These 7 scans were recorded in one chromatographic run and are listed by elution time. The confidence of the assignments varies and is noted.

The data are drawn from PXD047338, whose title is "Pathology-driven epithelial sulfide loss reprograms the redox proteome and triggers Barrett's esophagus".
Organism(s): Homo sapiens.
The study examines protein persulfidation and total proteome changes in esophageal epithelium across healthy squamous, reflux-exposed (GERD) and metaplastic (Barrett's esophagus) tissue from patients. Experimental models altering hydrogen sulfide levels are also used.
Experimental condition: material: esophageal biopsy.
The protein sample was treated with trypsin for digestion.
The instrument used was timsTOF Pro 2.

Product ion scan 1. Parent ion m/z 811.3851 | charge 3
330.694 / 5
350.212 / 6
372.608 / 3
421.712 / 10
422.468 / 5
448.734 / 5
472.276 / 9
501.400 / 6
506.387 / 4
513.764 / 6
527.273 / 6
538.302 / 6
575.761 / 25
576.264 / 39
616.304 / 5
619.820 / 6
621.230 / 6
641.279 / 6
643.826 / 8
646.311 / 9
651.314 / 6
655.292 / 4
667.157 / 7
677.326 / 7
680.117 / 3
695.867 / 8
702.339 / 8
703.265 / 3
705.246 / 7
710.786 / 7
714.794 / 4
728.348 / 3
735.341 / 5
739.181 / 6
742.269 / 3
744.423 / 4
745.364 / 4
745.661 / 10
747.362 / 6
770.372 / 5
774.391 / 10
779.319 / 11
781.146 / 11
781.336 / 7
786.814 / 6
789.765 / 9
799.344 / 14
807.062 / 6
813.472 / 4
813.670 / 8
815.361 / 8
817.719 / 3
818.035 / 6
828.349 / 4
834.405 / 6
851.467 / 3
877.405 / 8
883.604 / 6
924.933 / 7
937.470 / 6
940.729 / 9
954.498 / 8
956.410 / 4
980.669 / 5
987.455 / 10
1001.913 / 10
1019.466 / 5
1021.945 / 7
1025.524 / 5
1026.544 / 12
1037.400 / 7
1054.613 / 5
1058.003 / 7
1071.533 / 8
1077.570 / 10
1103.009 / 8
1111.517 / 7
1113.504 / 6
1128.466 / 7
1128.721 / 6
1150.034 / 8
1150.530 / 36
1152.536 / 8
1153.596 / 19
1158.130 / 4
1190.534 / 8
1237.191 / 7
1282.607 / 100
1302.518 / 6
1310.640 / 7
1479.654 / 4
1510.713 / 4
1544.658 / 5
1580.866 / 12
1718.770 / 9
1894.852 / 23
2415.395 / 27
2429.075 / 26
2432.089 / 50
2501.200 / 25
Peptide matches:
#1 RATASEQPLAQEPPASGGS[+79.9663]PATTK, probability 35%
#2 RATASEQPLAQEPPAS[+79.9663]GGSPATTK, probability 35%
Peak annotations (best match):
575.761 y12++
1153.596 b11
774.391 b15++
1103.009 y22++
954.498 b9
937.470 b9-NH3
616.304 b6
956.410 y10

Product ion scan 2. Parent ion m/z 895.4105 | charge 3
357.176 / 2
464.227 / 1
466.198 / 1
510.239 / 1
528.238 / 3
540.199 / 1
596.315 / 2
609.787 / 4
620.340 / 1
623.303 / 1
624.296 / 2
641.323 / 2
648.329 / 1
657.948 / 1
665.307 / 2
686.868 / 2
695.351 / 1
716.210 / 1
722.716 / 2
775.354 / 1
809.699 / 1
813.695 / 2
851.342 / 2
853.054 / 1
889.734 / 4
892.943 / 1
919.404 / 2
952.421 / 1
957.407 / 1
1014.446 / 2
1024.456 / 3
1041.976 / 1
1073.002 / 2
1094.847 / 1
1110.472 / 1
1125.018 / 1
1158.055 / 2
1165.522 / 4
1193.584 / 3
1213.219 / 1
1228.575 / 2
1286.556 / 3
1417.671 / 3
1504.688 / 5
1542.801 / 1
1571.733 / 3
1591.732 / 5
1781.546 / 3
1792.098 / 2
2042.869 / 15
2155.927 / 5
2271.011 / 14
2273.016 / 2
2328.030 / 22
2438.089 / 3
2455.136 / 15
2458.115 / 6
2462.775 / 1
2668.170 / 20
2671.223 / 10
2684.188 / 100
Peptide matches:
#1 LDQGNLHTS[+27.9949]VSSAQGQDAAQSEEKR, probability 20%
#2 LDQGNLHT[+27.9949]SVSSAQGQDAAQSEEKR, probability 20%
Peak annotations (best match):
1591.732 y15
1504.688 y14
889.734 precursor-NH3+++
609.787 y11++
2438.089 y23-H2O
528.238 b5
1417.671 y13
1228.575 y23++
624.296 b6-NH3
919.404 b18++
665.307 y12-NH3++
641.323 b6
357.176 b3
510.239 b5-H2O
648.329 y5
623.303 b6-H2O

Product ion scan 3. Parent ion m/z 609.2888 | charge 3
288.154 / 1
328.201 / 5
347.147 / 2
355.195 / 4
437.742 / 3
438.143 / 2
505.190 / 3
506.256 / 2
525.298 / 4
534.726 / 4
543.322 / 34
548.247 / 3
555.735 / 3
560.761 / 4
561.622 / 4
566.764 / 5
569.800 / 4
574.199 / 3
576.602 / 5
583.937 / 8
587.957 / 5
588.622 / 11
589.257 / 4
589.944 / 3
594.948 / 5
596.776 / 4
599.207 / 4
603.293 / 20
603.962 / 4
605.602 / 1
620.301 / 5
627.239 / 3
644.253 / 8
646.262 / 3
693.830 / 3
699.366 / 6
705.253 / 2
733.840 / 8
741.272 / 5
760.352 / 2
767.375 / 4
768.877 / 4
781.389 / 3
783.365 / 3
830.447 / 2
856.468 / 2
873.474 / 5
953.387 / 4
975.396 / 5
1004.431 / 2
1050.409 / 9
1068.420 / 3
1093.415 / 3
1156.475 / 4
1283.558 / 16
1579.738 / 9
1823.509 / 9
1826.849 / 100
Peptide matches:
#1 VM[+15.9949]LGETNPADSKPGTIR with an aluminium ion in place of three protons (+23.958 Da) (unlocalised), probability 35%
Peak annotations:
543.322 y5
603.293 precursor-H2O+++
1050.409 b10-H2O
733.840 y14++
873.474 y8
587.957 precursor-CH4SO+++
953.387 b9
1068.420 b10

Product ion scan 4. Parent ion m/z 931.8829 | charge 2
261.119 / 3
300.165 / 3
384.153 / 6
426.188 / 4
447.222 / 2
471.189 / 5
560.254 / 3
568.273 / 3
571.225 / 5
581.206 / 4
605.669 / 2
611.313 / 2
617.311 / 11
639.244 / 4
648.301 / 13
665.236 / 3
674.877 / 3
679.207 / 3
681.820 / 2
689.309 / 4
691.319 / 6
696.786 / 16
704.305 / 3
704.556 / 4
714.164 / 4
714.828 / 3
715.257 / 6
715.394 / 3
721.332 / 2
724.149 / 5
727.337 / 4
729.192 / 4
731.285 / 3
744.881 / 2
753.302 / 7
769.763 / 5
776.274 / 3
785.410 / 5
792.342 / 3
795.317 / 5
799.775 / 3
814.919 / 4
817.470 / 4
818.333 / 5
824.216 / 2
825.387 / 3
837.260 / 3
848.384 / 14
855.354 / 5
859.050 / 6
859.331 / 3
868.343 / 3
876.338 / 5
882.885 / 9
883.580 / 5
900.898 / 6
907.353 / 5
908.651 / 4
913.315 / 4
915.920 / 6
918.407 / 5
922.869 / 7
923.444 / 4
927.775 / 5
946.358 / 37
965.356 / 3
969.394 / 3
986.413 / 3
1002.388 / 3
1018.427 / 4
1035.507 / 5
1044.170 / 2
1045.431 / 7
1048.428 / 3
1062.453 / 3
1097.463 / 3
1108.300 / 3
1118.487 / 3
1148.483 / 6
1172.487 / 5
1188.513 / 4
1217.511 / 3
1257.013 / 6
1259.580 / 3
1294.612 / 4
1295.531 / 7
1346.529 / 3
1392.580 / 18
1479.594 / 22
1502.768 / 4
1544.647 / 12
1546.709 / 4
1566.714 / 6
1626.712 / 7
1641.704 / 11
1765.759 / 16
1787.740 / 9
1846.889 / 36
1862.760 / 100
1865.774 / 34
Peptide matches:
#1 GYYSPYSVSGSGSTAGS[+79.9663]R, probability 50%
#2 GYYSPYSVSGSGST[+79.9663]AGSR, probability 30%
#3 GYYSPYSVSGSGS[+79.9663]TAGSR, probability 5%
Peak annotations (best match):
1862.760 precursor
946.358 y10
1479.594 y15
1392.580 y14
696.786 y14++
848.384 y10-H3PO4
617.311 y7-H3PO4
1787.740 y17-H2O
882.885 precursor-H3PO4++
1045.431 y11
922.869 precursor-H2O++
1295.531 y13
691.319 y15-H3PO4++
1148.483 b11
384.153 b3
571.225 y5
818.333 b7
471.189 b4
1294.612 y14-H3PO4
859.331 y9
986.413 b9-H2O
447.222 int(PYSV)

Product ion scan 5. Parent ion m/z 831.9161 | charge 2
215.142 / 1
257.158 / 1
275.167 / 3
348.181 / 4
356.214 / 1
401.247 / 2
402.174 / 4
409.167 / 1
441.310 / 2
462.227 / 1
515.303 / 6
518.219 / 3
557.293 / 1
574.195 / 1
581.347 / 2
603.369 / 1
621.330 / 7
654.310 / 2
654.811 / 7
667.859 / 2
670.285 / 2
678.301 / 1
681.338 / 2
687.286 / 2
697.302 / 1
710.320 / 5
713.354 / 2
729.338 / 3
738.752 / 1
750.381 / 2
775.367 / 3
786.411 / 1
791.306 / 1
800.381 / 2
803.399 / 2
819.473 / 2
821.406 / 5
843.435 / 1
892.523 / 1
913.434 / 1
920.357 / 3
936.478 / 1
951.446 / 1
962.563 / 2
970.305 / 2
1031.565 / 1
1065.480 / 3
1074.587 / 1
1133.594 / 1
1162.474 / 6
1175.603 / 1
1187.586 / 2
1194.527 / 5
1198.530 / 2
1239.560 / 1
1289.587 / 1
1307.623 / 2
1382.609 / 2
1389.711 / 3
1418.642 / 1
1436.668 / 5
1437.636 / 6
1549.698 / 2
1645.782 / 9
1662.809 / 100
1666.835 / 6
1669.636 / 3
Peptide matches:
#1 IIEIEDEAEKW[+31.9898]QK, probability 90%
Elemental formula: C73H115N17O27; Calculated mass: 1661.8148 Da; Explained intensity: 58%; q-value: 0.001
Peak annotations:
1662.809 precursor
621.330 y4
1194.527 y9
1436.668 y11
710.320 y11-NH3++
821.406 y6
275.167 y2
775.367 y12++
1065.480 y8
654.310 y10++
1307.623 y10
803.399 y6-H2O
713.354 b6
750.381 y5
1549.698 y12
1289.587 y10-H2O
257.158 y2-H2O
1418.642 y11-H2O
913.434 b8
356.214 b3

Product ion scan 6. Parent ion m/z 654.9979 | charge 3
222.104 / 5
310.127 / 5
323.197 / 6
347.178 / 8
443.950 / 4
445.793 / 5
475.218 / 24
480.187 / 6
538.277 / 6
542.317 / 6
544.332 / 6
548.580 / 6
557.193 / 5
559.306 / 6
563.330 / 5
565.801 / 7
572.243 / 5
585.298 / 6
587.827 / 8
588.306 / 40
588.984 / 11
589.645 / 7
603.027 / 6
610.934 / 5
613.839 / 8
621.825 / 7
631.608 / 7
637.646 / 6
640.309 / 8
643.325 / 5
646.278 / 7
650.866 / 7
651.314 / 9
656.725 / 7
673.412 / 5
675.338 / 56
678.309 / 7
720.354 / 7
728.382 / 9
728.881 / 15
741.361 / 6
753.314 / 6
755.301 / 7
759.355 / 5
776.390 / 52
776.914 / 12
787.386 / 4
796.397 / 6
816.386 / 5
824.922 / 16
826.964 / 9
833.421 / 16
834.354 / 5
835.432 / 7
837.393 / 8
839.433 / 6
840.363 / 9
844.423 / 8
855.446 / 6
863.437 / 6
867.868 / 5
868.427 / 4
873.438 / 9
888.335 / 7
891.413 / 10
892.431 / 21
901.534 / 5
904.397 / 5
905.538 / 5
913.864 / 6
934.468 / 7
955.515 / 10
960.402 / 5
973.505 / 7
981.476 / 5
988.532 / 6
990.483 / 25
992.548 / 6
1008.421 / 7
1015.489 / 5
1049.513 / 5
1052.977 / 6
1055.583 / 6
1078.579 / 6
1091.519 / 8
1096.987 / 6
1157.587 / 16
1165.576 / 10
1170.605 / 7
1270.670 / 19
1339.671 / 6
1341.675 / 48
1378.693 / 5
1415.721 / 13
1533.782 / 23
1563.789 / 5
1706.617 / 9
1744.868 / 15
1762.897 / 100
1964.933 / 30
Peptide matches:
#1 EAPNPIHLTVDTSLQN[+0.9840]GR, probability 90%
#2 EAPNPIHLTVDTSLQ[+0.9840]NGR, probability 10%
Elemental formula: C83H135N25O30; Calculated mass: 1961.9807 Da; Explained intensity: 45%
Peak annotations (best match):
1762.897 y16
675.338 y6
776.390 y7
1341.675 y12
588.306 y5
990.483 y9
475.218 y4
1533.782 y14-H2O
824.922 y15-NH3++
833.421 y15++
1744.868 y16-H2O
891.413 y8
955.515 b9-H2O
873.438 y16-NH3++
1091.519 y10
973.505 b9
585.298 b11-H2O++
741.361 b7-H2O
855.446 b8-NH3
759.355 y7-NH3

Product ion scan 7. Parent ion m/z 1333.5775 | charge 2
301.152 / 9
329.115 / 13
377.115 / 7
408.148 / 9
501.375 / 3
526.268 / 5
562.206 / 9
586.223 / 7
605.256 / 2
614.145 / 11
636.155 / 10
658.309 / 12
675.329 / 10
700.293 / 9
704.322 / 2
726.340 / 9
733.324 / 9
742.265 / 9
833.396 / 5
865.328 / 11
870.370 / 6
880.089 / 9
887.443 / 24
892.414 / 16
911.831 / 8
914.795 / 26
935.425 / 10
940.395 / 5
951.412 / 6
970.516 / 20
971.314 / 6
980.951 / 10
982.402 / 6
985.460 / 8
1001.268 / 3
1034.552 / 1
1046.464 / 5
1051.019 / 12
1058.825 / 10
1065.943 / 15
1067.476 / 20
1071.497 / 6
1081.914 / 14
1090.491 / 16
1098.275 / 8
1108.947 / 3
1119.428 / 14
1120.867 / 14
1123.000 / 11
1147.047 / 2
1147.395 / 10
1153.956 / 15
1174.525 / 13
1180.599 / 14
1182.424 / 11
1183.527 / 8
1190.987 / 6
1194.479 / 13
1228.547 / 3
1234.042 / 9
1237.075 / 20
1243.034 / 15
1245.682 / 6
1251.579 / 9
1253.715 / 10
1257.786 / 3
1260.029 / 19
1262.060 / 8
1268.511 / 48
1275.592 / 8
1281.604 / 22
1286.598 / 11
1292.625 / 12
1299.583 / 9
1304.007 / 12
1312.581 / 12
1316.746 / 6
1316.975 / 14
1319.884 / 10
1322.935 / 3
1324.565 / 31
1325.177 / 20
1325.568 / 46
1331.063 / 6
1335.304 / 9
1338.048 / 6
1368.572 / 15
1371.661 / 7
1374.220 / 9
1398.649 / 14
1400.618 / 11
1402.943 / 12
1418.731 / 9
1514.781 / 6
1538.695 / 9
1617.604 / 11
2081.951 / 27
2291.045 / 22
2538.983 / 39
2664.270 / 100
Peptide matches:
#1 NSVDELNNNVEAVSQTSSSSFQYM[+15.9949], probability 30%
Peak annotations:
1268.511 y11
1324.565 precursor-H2O++
1398.649 b13
329.115 y2
658.309 b6
865.328 y7
1299.583 b12
301.152 b3
1228.547 b11